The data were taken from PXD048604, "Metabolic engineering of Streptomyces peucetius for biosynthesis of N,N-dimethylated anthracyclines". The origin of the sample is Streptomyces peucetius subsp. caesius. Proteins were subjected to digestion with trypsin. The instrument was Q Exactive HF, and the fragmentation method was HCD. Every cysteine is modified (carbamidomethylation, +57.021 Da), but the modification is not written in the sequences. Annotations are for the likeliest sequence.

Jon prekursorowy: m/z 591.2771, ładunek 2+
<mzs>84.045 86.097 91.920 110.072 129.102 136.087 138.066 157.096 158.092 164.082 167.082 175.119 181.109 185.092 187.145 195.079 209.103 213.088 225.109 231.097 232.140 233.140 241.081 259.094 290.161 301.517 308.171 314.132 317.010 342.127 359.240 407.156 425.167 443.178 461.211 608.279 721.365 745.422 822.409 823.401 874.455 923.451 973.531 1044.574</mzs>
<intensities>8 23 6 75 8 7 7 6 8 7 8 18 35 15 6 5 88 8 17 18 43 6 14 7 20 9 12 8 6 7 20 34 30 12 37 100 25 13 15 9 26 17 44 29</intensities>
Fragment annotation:
175.119: y1
232.140: y2
461.211: y5
608.279: y6
721.365: y7
822.409: y8
923.451: y9
259.094: b2
158.092: y1-17
241.081: b2-18
342.127: b3-18
443.178: b4-18
231.097: a2
84.045: immonium E-18
86.097: immonium L/I
Match: EETTIFGGDGR
Chance of being right: 99%
PTMs: none; Calculated monoisotopic mass: 1180.5360 Da; Matched intensity: 38%
Probably mixed in: HAVEALSDALR/2 at m/z 591.32, with b2 209.103, b3 308.171, y3 359.240, y7 745.422, y9 973.531, y10 1044.574